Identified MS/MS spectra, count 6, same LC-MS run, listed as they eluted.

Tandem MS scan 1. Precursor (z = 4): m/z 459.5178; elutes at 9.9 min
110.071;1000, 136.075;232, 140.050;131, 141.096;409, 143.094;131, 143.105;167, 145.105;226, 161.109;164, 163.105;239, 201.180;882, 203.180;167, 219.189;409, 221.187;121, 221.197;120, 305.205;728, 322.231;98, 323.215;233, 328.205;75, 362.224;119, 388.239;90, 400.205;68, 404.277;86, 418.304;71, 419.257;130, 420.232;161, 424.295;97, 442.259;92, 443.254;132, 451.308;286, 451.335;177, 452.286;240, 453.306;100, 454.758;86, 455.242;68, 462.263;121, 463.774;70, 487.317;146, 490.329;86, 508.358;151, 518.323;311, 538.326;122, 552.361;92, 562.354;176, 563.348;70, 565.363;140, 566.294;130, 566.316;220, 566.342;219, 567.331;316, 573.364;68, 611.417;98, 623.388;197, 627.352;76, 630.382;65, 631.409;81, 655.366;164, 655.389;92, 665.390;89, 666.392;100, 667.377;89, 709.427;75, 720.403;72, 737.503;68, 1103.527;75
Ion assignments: immonium H = 110.071 | immonium Y = 136.075 | b2 = 419.257 | b7-H2O^2 = 454.758 | b7^2 = 463.774 | a3 = 490.329 | b3 = 518.323 | y2 = 552.361 | y3-H2O = 631.409 | b4 = 655.389
Peptide: [iTRAQ8plex]-GGVHVATPYPTK[iTRAQ8plex] [90%]
Mods: an iTRAQ 8-plex tag on the N-terminus and an iTRAQ 8-plex tag on K12
Formula: C70[13C]14H135N21[15N]2O22
Theoretical neutral mass: 1834.0562 Da
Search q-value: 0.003
Neutral mass: 1834.042 Da

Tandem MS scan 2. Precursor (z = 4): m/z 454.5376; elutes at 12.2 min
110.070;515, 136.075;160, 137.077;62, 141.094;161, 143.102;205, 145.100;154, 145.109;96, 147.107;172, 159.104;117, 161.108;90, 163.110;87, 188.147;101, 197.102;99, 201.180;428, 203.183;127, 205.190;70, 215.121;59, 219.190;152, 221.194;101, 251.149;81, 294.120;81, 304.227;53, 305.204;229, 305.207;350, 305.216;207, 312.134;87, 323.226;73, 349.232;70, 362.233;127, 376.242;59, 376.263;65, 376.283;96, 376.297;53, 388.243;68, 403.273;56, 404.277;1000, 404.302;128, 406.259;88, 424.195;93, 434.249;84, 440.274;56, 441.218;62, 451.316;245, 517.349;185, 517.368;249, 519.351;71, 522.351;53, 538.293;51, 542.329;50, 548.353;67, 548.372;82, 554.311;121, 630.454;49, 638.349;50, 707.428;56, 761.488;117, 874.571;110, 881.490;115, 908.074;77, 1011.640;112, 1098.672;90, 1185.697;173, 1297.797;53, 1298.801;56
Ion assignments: immonium H = 110.070 | a1 = 376.283 | b1 = 404.277 | y1 = 451.316 | b2 = 517.368 | y2 = 548.372 | b3 = 630.454 | y4 = 761.488 | y5 = 874.571 | p^2 = 908.074 | y6 = 1011.640 | y7 = 1098.672 | y8 = 1185.697 | y9 = 1298.801
Peptide: [iTRAQ8plex]-VILSSHLGRPK[iTRAQ8plex] [99%]
Mods: an iTRAQ 8-plex tag on the N-terminus and an iTRAQ 8-plex tag on K11
Formula: C68[13C]14H143N23[15N]2O20
Theoretical neutral mass: 1814.1352 Da
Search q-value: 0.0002
Neutral mass: 1814.121 Da

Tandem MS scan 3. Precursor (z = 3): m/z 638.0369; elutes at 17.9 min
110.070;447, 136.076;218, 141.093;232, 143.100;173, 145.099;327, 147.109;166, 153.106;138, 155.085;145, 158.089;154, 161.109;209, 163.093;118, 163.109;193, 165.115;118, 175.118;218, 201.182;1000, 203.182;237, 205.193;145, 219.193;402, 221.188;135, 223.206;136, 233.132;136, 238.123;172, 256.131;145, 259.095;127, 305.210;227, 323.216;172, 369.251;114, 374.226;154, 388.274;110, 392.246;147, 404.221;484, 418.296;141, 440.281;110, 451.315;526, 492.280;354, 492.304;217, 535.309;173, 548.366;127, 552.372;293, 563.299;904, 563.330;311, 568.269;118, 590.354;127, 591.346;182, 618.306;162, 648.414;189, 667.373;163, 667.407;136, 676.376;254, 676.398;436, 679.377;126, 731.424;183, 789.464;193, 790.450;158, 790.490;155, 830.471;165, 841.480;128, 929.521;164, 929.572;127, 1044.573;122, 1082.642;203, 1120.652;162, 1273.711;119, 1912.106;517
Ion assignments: y1 = 175.118 | intact tag = 305.210 | y4 = 404.221 | b3^2 = 492.304 | y8 = 830.471 | y10 = 1044.573 | b4 = 1082.642 | p = 1912.106
Peptide: [iTRAQ8plex]-K[iTRAQ8plex]MDVVIVDTAGR [90%]
Mods: an iTRAQ 8-plex tag on the N-terminus and an iTRAQ 8-plex tag on K1
Formula: C69[13C]14H146N22[15N]2O24S
Theoretical neutral mass: 1911.1073 Da
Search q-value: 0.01
Neutral mass: 1911.089 Da

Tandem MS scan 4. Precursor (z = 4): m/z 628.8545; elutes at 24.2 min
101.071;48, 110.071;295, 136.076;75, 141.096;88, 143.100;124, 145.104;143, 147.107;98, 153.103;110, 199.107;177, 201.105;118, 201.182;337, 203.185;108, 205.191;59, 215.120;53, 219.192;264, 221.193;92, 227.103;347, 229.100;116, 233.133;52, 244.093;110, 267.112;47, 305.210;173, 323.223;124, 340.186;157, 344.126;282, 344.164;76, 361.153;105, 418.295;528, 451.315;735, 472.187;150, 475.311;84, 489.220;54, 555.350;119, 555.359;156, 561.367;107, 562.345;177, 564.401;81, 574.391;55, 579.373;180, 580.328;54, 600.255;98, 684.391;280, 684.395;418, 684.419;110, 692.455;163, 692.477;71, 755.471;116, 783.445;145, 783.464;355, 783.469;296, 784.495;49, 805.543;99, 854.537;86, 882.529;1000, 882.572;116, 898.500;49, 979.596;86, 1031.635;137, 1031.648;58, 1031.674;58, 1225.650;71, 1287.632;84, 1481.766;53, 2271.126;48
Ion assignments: immonium Q = 101.071 | immonium H = 110.071 | int(PE-CO) = 199.107 | int(PM-CO) = 201.105 | int(PE) = 227.103 | int(PM) = 229.100 | int(DQ) = 244.093 | intact tag = 305.210 | int(PEL) = 340.186 | int(PMD) = 344.126 | b1 = 418.295 | y1 = 451.315 | int(PMDQ) = 472.187 | b2 = 555.359 | y2-H2O = 561.367 | y2-NH3 = 562.345 | y2 = 579.373 | b3 = 684.395 | y3 = 692.455 | a4 = 755.471 | b4 = 783.469 | y4 = 805.543 | a5 = 854.537 | b5 = 882.529 | y6 = 1031.635 | b8 = 1225.650 | b10 = 1481.766
Peptide: [iTRAQ8plex]-IHEVVPMDQQPELLQK[iTRAQ8plex] [99%]
Mods: an iTRAQ 8-plex tag on the N-terminus and an iTRAQ 8-plex tag on K16
Formula: C98[13C]14H186N28[15N]2O32S
Theoretical neutral mass: 2511.3981 Da
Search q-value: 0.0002
Neutral mass: 2511.389 Da

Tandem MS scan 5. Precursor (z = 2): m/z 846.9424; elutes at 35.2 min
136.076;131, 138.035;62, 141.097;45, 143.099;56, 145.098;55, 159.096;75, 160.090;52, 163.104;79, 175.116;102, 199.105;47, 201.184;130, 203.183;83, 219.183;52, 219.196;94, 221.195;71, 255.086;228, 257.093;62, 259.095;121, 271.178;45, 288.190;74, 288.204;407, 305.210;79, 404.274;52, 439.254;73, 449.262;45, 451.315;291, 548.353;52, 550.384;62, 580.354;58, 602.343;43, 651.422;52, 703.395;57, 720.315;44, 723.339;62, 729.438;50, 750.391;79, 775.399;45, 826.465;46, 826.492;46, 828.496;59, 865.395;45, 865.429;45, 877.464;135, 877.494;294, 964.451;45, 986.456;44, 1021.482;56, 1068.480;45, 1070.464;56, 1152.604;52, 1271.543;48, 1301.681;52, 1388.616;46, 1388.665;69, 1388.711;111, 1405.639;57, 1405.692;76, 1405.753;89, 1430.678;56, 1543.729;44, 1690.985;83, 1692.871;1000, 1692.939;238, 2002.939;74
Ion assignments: y1 = 175.116 | y2-NH3 = 271.178 | y2 = 288.204 | intact tag = 305.210 | b2 = 449.262 | y7 = 729.438 | y8 = 828.496 | b5 = 865.395 | b6 = 964.451 | b7 = 1021.482 | b11 = 1405.692 | p = 1692.871
Peptide: [iTRAQ8plex]-SGWDDVGGLVDIR [90%]
Mods: an iTRAQ 8-plex tag on the N-terminus
Formula: C67[13C]7H117N20[15N]O24
Theoretical neutral mass: 1691.8786 Da
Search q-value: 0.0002
Neutral mass: 1691.870 Da

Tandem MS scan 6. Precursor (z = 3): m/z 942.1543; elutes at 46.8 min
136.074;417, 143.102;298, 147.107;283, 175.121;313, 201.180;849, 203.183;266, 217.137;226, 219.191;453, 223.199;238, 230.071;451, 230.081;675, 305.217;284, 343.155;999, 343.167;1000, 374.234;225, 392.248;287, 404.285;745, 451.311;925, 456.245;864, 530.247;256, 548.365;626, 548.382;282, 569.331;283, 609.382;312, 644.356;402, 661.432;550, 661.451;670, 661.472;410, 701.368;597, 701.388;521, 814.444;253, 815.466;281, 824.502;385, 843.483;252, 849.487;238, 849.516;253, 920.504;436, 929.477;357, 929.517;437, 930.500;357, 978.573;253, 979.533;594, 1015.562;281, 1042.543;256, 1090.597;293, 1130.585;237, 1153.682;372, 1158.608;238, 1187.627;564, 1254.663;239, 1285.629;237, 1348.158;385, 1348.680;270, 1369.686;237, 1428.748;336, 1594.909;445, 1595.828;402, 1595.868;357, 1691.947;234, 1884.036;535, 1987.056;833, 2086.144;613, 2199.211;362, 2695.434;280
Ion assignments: y1 = 175.121 | b1 = 404.285 | y9-H2O^2 = 456.245 | y6 = 644.356 | y7 = 701.368 | y8 = 814.444 | b6 = 849.487 | y9 = 929.477 | b9 = 1254.663 | b10 = 1369.686
Peptide: [iTRAQ8plex]-VTSTGVEFEDGIENIDIGGPAMIR [90%]
Mods: an iTRAQ 8-plex tag on the N-terminus
Formula: C115[13C]7H198N31[15N]O42S
Theoretical neutral mass: 2823.4267 Da
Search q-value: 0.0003
Neutral mass: 2823.441 Da

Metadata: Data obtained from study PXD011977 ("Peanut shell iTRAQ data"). Taxonomy: Arachis hypogaea. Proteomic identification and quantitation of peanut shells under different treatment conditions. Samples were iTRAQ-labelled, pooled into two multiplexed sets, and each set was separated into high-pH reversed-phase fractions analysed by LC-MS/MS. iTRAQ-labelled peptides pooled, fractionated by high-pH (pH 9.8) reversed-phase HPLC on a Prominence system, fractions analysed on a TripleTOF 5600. Experimental condition: run type: fraction series; material: shell; extract: high-pH reversed-phase peptide fraction; itraq channels: mixed treatment conditions. Proteolysis: trypsin. What were the spectra measured on? TripleTOF 5600.